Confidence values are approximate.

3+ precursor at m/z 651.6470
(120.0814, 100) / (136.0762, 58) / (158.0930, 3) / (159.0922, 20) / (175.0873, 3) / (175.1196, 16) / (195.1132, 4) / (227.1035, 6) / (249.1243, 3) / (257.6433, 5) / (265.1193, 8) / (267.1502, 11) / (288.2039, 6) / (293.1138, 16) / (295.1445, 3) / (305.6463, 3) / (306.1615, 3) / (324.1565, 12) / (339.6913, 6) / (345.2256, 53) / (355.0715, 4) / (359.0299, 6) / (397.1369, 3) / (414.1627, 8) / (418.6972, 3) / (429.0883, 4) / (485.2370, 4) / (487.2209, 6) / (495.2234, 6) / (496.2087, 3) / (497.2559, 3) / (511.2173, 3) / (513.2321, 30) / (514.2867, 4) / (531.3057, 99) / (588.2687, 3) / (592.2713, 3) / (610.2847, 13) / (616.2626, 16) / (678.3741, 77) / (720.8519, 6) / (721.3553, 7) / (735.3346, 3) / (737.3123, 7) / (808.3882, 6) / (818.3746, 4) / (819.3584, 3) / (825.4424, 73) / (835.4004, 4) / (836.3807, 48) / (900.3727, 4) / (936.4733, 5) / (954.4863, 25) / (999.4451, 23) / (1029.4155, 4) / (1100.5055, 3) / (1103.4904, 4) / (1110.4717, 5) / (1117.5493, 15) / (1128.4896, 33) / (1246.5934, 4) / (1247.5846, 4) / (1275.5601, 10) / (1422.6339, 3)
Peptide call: VPN(deam)SNPPEYEFFWGLR (60%); VPNSN(deam)PPEYEFFWGLR (35%)
Localization is not certain.
Source protein: Melanoma-associated antigen D2 (MAGED2, Q9UNF1)
Protein positions: 431-446
Organism: Homo sapiens
Neutral mass: 1951.919 Da
Fragment assignments (top candidate):
(120.0814, 100) = imm F / (136.0762, 58) = imm Y / (158.0930, 3) = y1-NH3 / (159.0922, 20) = imm W / (175.0873, 3) = ? / (175.1196, 16) = y1 / (195.1132, 4) = internal PP / (227.1035, 6) = internal PE / (249.1243, 3) = ? / (257.6433, 5) = y4-NH3++ / (265.1193, 8) = internal EY-CO / (267.1502, 11) = internal FF-CO / (288.2039, 6) = y2 / (293.1138, 16) = internal EY / (295.1445, 3) = internal FF / (305.6463, 3) = ? / (306.1615, 3) = ? / (324.1565, 12) = internal PPE / (339.6913, 6) = y5++ / (345.2256, 53) = y3 / (355.0715, 4) = ? / (359.0299, 6) = ? / (397.1369, 3) = ? / (414.1627, 8) = internal PN(deam)SN / (418.6972, 3) = ? / (429.0883, 4) = ? / (485.2370, 4) = a5 / (487.2209, 6) = internal PPEY / (495.2234, 6) = b5-H2O / (496.2087, 3) = b5-NH3 / (497.2559, 3) = ? / (511.2173, 3) = internal PN(deam)SNP / (513.2321, 30) = b5 / (514.2867, 4) = ? / (531.3057, 99) = y4 / (588.2687, 3) = ? / (592.2713, 3) = b6-H2O / (610.2847, 13) = b6 / (616.2626, 16) = internal PPEYE / (678.3741, 77) = y5 / (720.8519, 6) = y11++ / (721.3553, 7) = y11++ isotope / (735.3346, 3) = ? / (737.3123, 7) = ? / (808.3882, 6) = a8 / (818.3746, 4) = b8-H2O / (819.3584, 3) = b8-NH3 / (825.4424, 73) = y6 / (835.4004, 4) = ? / (836.3807, 48) = b8 / (900.3727, 4) = ? / (936.4733, 5) = y7-H2O / (954.4863, 25) = y7 / (999.4451, 23) = b9 / (1029.4155, 4) = ? / (1100.5055, 3) = ? / (1103.4904, 4) = ? / (1110.4717, 5) = b10-H2O / (1117.5493, 15) = y8 / (1128.4896, 33) = b10 / (1246.5934, 4) = y9 / (1247.5846, 4) = ? / (1275.5601, 10) = b11 / (1422.6339, 3) = b12

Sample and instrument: The sample was obtained from Homo sapiens. Peptides were produced with trypsin as the protease. MS2 fragmentation method: HCD.